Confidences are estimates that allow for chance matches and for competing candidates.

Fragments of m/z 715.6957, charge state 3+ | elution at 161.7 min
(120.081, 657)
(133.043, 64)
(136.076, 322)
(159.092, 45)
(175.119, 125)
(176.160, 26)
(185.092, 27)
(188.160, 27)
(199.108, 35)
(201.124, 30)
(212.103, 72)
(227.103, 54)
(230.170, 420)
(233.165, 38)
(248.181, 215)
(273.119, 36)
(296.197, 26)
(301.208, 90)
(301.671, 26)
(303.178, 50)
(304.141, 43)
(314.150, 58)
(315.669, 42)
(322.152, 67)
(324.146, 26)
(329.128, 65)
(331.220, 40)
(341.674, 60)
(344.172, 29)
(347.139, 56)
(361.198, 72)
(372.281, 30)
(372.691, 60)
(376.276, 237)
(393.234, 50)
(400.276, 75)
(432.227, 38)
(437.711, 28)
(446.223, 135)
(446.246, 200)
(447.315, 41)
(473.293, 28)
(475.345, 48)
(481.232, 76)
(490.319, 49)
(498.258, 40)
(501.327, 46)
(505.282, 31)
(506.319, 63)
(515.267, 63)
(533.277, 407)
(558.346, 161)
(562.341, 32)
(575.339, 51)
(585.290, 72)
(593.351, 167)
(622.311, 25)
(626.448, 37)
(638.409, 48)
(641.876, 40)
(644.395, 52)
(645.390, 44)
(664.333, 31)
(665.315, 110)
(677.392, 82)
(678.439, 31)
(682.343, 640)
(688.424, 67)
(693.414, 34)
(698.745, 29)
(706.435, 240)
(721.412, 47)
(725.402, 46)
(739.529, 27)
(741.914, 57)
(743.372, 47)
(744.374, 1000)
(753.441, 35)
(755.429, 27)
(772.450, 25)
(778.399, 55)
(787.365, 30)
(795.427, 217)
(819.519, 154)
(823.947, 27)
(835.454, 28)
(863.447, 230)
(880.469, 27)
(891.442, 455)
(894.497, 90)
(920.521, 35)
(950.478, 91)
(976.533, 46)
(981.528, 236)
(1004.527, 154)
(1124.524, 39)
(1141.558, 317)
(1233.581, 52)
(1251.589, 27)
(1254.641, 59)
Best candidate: (tmt)-TDSPNFLC(cam)SVLPSHWR
Posterior probability: 0.99
Modified residues: a TMT 6/10/11-plex tag on the N-terminus and carbamidomethylation on C8
Elemental formula: C93[13C]4H146N25[15N]O27S
Error: -1.1 ppm
Explained intensity: 63%
Backbone bonds with an ion: 14 of 15
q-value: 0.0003
Order not fixed by the main ion series: P4-N5
Explained peaks: 120.08 Imm-F; 133.04 Imm-C(cam); 159.09 Imm-W; 175.12 y1; 185.09 internal SP; 212.10 internal PN; 230.17 cleaved tag; 304.14 internal PSH-H2O; 322.15 internal PSH; 324.15 internal HW; 329.13 internal C(cam)SV-H2O; 331.22 b1; 341.67 y5^2; 344.17 y2-NH3; 347.14 internal C(cam)SV; 361.20 y2; 446.25 b2; 481.23 y3-NH3; 498.26 y3; 505.28 a3; 515.27 b3-H2O; 533.28 b3; 585.29 y4; 664.33 y5-H2O; 665.32 y5-NH3; 682.34 y5; 744.37 b5; 778.40 y6-NH3; 795.43 y6; 863.45 a6; 891.44 b6; 894.50 y7; 976.53 a7; 981.53 y8; 1004.53 b7; 1124.52 y9-NH3; 1141.56 y9; 1233.58 b9-H2O; 1251.59 b9; 1254.64 y10

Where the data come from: The sample was obtained from Homo sapiens. Experimental condition: material: lung tissue; clinical group: never-smoker lung adenocarcinoma without EGFR or ALK alteration; extract: tryptic peptides, high-pH reversed-phase fraction, global proteome; fraction: 14. The enzyme used for digestion was trypsin. How were the spectra acquired? On Q Exactive, using HCD.